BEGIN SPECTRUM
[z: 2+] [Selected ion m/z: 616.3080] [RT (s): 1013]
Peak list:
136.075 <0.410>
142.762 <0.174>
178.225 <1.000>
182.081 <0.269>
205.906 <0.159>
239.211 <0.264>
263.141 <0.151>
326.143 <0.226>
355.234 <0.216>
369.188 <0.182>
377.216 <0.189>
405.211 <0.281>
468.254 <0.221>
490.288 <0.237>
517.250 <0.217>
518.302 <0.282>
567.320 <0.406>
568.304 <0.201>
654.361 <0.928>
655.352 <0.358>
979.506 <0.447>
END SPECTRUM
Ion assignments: 182.081 (y1), 369.188 (b3), 468.254 (b4), 567.320 (b5), 654.361 (b6), 979.506 (b10), 517.250 (b11-17^2+), 326.143 (internal-PGGN), 136.075 (Imm-Y)
Top hit: RPDVVSPGGNAY
Certainty: firm
Molecular formula: C53H82N16O18
Backbone bonds with an ion: 6 of 11
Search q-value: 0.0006
Observed mass: 1230.601 Da
Termini: one end was not made by the enzyme
Order not fixed by the main ion series: R1-D3, P7-N10

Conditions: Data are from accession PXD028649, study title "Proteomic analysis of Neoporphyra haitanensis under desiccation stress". The biological source of the sample is Pyropia haitanensis. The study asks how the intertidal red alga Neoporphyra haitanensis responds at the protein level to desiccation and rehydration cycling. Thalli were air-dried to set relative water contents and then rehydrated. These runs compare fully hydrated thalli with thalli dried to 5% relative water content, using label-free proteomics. Recorded for this sample: material: thalli; treatment: desiccation to 5% relative water content. Peptides were generated by digestion with trypsin. Recorded with HCD fragmentation (instrument: Orbitrap Fusion Lumos).